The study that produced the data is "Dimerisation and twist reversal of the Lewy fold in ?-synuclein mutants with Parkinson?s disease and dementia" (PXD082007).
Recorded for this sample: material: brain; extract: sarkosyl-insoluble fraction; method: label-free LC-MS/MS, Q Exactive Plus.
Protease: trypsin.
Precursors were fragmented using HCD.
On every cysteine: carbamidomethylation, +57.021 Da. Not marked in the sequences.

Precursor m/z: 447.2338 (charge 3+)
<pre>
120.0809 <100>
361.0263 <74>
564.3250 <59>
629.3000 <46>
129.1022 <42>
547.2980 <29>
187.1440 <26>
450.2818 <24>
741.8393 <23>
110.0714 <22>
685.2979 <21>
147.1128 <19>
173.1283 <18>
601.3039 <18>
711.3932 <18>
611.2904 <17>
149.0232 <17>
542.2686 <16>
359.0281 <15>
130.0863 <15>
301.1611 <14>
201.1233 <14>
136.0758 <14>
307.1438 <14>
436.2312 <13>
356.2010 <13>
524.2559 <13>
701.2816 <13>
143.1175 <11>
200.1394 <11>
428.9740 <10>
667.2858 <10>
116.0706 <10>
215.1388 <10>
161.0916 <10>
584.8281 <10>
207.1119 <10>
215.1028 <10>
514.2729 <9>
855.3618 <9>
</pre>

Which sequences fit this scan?
SGRPGSSFNFRK
Confidence: 0.99

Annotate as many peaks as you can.
| m/z | ion |
|---|---|
| 120.0809 | imm. F |
| 129.1022 | y1-H2O |
| 130.0863 | y1-NH3 |
| 147.1128 | y1 |
| 301.1611 | b3 |
| 356.2010 | y5^2+ |
| 450.2818 | y3 |
| 514.2729 | a6 |
| 524.2559 | b6-H2O |
| 542.2686 | b6 |
| 547.2980 | y4-NH3 |
| 564.3250 | y4 |
| 601.3039 | a7 |
| 611.2904 | b7-H2O |
| 629.3000 | b7 |
| 711.3932 | y5 |

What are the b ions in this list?
b3, b6 and b7.

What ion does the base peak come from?
The signal at m/z 120.0809 corresponds to imm. F, namely the immonium ion of phenylalanine.

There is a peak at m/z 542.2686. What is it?
m/z 542.2686 is due to b6, that is, the first 6 residues (SGRPGS), charge 1+.